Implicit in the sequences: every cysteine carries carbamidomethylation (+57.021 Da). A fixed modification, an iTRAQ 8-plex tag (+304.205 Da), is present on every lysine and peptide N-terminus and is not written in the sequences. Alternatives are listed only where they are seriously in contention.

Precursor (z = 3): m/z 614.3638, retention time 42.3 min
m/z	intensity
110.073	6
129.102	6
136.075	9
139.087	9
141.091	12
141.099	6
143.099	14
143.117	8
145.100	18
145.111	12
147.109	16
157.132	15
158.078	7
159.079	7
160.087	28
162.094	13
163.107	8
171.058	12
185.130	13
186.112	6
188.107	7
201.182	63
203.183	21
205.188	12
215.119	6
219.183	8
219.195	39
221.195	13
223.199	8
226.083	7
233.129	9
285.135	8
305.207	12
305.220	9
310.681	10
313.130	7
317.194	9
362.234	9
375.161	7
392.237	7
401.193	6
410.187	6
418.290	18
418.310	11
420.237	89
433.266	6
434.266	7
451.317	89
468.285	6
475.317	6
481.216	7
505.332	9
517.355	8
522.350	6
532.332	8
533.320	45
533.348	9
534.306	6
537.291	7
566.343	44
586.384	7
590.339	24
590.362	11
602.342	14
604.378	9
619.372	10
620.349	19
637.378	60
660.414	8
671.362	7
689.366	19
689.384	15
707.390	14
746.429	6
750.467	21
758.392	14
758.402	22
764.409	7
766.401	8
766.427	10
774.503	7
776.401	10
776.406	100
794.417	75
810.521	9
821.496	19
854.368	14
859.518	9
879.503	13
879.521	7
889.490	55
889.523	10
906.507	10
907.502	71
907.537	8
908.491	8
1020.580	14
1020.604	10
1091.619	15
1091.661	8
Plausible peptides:
- DISSSLIALADK: 0.99
Molecular formula: C67[13C]14H141N19[15N]2O26
Calculated monoisotopic mass: 1840.0767 Da
Precursor error: -3.9 ppm
Taxon: Mus musculus
Order not shown by the fragments: none
Matched peaks: y1 at 451.317 | y2 at 566.343 | y3 at 637.378 | y4 at 750.467 | y5 at 821.496 | b1 at 420.237 | b2 at 533.320 | b3 at 620.349 | b4 at 707.390 | b5 at 794.417 | b6 at 907.502 | b7 at 1020.580 | b8 at 1091.619 | y3-H2O at 619.372 | y3-NH3²⁺ at 310.681 | b3-H2O at 602.342 | b4-H2O at 689.384 | b5-H2O at 776.406 | b6-H2O at 889.490 | a1 at 392.237 | a2 at 505.332 | a6 at 879.503

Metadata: Sample source (organism): Mus musculus. Sample conditions: material: cultured fibroblast cells; time: 24 h treatment; medium: DMEM with 10% fetal bovine serum; mixed in run: normal NIH-3T3 and Ras-transformed NIH-3T3 cells treated with vehicle (DMSO), geldanamycin, PU-H71 or pochoxime A. Enzyme used for proteolysis: trypsin. Acquisition instrument: TripleTOF 5600.